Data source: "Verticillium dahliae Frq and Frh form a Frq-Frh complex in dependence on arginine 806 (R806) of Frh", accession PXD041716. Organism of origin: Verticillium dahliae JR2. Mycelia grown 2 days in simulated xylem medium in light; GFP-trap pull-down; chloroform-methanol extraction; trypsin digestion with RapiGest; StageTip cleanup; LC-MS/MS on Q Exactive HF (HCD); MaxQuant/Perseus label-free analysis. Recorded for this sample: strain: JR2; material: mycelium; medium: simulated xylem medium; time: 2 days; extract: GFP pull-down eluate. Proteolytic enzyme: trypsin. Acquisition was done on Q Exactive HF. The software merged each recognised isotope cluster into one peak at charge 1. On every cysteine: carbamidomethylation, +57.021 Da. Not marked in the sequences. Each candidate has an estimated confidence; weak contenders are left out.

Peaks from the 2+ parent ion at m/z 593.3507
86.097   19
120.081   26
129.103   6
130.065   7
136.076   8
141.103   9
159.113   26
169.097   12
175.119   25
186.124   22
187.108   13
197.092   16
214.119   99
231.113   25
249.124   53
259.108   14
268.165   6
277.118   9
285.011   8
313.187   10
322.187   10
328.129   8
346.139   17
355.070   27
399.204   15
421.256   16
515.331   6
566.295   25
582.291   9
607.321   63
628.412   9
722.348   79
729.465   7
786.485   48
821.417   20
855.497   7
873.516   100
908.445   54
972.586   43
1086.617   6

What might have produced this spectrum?
  VNVSGTINLLR - 0.99

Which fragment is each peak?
{"y8+": 873.516, "b2+": 214.119, "y7+": 786.485, "y9+": 972.586, "internal VS-CO": 159.113, "y1+": 175.119, "a2+": 186.124, "imm. L/I": 86.097, "b2-NH3+": 197.092, "internal VS": 187.108, "internal VS-H2O": 169.097, "b3+": 313.187, "y5+": 628.412, "y6+": 729.465, "y4+": 515.331}